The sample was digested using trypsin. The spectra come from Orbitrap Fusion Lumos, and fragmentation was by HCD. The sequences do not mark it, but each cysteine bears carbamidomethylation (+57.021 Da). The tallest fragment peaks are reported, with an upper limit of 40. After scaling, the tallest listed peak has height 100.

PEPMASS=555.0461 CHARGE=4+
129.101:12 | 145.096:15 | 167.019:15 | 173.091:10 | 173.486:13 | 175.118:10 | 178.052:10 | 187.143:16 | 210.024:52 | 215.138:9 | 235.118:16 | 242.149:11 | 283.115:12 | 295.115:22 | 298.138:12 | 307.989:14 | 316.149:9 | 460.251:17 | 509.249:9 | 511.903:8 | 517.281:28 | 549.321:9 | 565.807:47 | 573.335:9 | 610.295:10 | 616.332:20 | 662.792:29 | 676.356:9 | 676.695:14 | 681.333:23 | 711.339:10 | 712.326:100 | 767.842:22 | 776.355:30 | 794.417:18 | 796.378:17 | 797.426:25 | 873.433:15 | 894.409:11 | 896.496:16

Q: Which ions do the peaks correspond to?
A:
mz,ion
145.10,a2
173.09,b2
175.12,y1
298.14,internal DSL-H2O
316.15,internal DSL
460.25,y4
517.28,y9++
565.81,y10++
573.34,y5
616.33,y11++
797.43,y7
873.43,b8
896.50,y8

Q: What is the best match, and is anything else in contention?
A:
- TAQEKDSLITPHVSHLSTPR (99%)

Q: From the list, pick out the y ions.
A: y1, y4, y5, y7, y8, y9, y10 and y11.

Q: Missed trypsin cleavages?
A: 1 in total, after K5.

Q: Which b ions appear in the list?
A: b2 and b8.

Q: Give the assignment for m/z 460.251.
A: m/z 460.251: y4, the last 4 residues (STPR), charge 1+.